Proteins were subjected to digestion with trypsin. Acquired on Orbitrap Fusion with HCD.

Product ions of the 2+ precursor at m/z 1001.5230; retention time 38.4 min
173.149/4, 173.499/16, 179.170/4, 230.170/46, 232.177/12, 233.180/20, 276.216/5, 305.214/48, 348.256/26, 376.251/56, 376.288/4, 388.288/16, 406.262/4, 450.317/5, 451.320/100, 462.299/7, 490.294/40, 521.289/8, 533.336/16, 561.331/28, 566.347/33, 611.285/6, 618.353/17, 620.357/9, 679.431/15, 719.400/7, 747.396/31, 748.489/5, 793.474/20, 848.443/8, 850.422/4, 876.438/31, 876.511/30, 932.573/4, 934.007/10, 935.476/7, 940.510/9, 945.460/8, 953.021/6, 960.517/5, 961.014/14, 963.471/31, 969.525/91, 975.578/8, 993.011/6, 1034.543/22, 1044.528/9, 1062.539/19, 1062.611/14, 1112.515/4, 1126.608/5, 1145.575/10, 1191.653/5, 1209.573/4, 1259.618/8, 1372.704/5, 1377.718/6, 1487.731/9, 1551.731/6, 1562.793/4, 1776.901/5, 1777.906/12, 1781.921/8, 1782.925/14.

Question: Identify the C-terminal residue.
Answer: Residue: lysine (K).

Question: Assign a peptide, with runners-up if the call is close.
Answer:
1. (tmtpro)-ANAGEESVM(ox)NLDK(tmtpro) - near certain, 99%

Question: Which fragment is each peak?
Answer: 305.214: tag ion; 348.256: a1; 376.251: b1; 451.320: y1; 462.299: a2; 490.294: b2; 533.336: a3; 561.331: b3; 566.347: y2; 618.353: b4; 679.431: y3; 719.400: a5; 747.396: b5; 793.474: y4; 848.443: a6; 876.438: b6; 876.511: y5-CH4SO; 935.476: a7; 940.510: y5; 945.460: b7-H2O; 963.471: b7; 969.525: precursor-CH4SO++; 975.578: y6-CH4SO; 993.011: precursor-NH3++; 1034.543: a8; 1044.528: b8-H2O; 1062.539: b8; 1062.611: y7-CH4SO; 1126.608: y7; 1145.575: b9-CH4SO; 1191.653: y8-CH4SO; 1209.573: b9; 1259.618: b10-CH4SO; 1372.704: b11-CH4SO; 1377.718: y10-CH4SO; 1487.731: b12-CH4SO; 1551.731: b12; 1562.793: y12-CH4SO

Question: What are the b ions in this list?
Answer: b1, b2, b3, b4, b5, b6, b7, b8, b9 and b12.

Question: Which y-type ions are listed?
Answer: y1, y2, y3, y4, y5 and y7.